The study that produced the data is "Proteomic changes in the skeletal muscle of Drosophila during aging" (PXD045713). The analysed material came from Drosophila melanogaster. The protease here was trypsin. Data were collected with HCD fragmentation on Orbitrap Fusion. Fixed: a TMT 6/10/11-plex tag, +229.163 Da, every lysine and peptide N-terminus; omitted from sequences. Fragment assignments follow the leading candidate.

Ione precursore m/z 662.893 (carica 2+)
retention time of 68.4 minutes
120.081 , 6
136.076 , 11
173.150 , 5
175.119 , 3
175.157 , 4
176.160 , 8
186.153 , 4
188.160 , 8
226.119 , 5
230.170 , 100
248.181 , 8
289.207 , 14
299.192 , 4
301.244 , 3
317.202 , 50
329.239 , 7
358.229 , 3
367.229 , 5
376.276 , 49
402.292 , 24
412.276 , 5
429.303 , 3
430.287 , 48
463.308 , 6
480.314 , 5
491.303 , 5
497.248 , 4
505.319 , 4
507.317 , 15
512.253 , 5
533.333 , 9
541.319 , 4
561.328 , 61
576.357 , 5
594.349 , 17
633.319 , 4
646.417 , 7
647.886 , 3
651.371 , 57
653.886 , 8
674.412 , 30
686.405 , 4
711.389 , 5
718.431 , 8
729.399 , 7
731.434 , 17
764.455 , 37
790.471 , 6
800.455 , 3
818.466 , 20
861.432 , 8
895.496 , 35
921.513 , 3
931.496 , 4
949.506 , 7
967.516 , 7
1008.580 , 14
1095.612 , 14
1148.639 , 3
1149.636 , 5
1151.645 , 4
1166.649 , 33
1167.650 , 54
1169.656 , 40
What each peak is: 230.170 tag ion, 289.207 a1, 317.202 b1, 376.276 y1, 402.292 a2, 412.276 b2-H2O, 430.287 b2, 507.317 y2, 533.333 a3, 561.328 b3, 594.349 y3, 646.417 a4, 651.371 y4, 653.886 precursor-H2O 2+, 674.412 b4, 731.434 b5, 764.455 y5, 790.471 a6, 800.455 b6-H2O, 818.466 b6, 895.496 y6, 921.513 a7, 931.496 b7-H2O, 949.506 b7, 1008.580 y7
Best match: SIMLGSMK
Probability correct: 99%
Monoisotopic mass: 1323.7660 Da
Share of listed intensity explained: 67%
Backbone bonds with an ion: 7 of 7
From protein: Phosphoribosylformylglycinamidine synthase (Pfas, P35421)
Location: 1229-1236
Precursor neutral mass: 1323.771 Da